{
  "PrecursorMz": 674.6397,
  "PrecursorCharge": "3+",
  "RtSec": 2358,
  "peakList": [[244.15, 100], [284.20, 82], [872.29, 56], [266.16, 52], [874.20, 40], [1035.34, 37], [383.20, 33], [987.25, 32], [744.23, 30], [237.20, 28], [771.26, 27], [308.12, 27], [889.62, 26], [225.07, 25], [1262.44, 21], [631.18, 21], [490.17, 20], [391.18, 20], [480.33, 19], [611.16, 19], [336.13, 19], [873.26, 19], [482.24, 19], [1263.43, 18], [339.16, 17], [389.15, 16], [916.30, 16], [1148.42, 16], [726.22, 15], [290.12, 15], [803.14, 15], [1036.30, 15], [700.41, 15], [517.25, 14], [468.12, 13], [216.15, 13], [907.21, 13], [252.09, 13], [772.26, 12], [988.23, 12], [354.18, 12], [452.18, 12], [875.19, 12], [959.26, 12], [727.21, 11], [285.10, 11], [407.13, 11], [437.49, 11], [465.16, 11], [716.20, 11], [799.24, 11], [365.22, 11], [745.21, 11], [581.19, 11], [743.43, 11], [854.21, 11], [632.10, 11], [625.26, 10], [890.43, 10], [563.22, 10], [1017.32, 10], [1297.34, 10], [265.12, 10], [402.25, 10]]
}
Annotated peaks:
mz,ion
244.15,b2
284.20,y2
872.29,y7
266.16,y2-H2O
874.20,b7
1035.34,y8
383.20,y3
987.25,b8
744.23,y12++
771.26,y6
1262.44,y10
611.16,y5
873.26,y7 13C
482.24,y4
1263.43,y10 13C
1148.42,y9
1036.30,y8 13C
700.41,y11++
772.26,y6 13C
988.23,b8 13C
875.19,b7 13C
407.13,b3
437.49,b7++
465.16,y4-NH3
854.21,y7-H2O
Call: [+57.0215]-ADYESHNLYTC[+57.0215]EVVHK
Reliability: possible
Runners-up: AD[+57.0215]YESHNLYTC[+57.0215]EVVHK - unlikely
Measured neutral mass: 2020.897 Da

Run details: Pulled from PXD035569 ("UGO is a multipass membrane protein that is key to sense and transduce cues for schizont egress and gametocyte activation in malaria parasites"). Source organism: Plasmodium berghei ANKA. The study examines how the guanylyl cyclase GCα is regulated in Plasmodium berghei, identifying membrane cofactors UGO and SLF needed for schizont egress and gametocyte stimulation. Co-immunoprecipitations from purified gametocytes were analysed by mass spectrometry to find GCα interaction partners. The digestion used trypsin. The experiment used Orbitrap Fusion Lumos as its mass spectrometer. Low-resolution MS/MS; allow 0.5 m/z on fragment masses.